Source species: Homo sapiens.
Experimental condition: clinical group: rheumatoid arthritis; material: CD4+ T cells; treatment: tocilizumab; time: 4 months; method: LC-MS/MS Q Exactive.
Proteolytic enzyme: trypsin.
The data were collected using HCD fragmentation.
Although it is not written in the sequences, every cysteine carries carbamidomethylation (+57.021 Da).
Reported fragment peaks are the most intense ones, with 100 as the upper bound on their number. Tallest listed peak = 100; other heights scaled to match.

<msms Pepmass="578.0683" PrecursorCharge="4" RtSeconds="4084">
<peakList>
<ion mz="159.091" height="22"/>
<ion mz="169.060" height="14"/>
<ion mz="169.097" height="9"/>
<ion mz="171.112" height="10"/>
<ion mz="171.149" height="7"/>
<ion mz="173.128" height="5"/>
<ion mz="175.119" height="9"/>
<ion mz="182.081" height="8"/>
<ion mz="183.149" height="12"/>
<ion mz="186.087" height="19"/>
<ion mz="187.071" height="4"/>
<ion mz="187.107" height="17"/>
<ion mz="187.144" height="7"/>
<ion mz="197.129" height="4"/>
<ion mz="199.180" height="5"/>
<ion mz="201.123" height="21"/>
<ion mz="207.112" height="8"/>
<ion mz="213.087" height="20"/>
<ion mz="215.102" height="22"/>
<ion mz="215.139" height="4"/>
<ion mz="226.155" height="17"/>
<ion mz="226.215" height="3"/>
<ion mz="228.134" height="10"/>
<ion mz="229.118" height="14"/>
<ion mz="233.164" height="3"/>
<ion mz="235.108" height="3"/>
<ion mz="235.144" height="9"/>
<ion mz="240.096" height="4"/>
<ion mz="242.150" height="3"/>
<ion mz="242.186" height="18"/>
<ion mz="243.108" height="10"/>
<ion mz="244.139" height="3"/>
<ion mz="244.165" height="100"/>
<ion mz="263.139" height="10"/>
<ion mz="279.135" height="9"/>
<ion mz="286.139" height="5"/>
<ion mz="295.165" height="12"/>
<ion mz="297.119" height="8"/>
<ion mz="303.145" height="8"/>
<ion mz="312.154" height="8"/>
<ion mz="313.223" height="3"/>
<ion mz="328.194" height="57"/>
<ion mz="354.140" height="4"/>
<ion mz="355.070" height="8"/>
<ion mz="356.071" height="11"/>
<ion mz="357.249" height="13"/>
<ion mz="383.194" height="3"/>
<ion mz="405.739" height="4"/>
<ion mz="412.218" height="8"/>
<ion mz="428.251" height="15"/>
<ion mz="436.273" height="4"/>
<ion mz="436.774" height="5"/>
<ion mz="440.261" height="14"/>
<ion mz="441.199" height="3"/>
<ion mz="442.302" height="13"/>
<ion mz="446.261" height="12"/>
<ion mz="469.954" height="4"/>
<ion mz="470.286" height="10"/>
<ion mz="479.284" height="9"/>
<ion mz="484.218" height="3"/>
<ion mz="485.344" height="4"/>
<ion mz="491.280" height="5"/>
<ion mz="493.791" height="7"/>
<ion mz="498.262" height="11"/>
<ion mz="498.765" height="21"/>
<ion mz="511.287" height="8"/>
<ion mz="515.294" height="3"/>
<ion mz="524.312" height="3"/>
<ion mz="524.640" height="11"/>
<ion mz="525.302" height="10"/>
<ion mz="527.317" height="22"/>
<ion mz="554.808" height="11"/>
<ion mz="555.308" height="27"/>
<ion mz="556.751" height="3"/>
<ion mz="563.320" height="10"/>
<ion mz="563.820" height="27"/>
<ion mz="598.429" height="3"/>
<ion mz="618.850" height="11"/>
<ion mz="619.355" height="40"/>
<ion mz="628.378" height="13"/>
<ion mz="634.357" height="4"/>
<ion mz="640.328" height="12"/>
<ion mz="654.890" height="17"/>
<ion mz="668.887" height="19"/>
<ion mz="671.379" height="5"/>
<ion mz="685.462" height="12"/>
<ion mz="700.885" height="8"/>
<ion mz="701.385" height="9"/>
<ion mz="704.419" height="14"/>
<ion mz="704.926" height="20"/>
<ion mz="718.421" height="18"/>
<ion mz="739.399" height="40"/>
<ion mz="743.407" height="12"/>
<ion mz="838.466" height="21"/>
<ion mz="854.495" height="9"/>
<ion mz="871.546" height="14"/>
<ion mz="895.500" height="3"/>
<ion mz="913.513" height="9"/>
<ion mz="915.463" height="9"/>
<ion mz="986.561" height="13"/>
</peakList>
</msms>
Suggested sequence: VDIKAPDVEGQGLDWSLKIPK via the M+1 peak
Reliability: strong, 90%
PTMs: none | Monoisotopic mass: 2307.2474 Da | Neutral mass: 2308.244 Da (M+1 peak) | Order taken from the database: V1-D2, I3-A5, P6-D7, G10-L13, P20-K21
Annotated peaks: {"y2": 244.17, "b7": 739.40, "b5": 527.32, "imm. W": 159.09, "b2": 215.10, "b8": 838.47, "a2": 187.11, "y2-H2O": 226.16, "int(DIKA)": 428.25, "y7": 871.55, "y8": 986.56, "y3": 357.25, "int(SLKI)": 442.30, "y6": 685.46, "int(GQG)": 243.11, "int(KAPD)": 412.22, "int(PDV)": 312.15, "y8²⁺": 493.79, "y7²⁺ isotope": 436.77, "y12²⁺": 671.38, "int(VEG)": 286.14, "y11-NH3²⁺": 634.36, "y4": 485.34, "y7²⁺": 436.27, "int(APDV)": 383.19, "int(PDVE)": 441.20, "int(IKA)": 313.22, "y5": 598.43, "int(WSLK)": 515.29}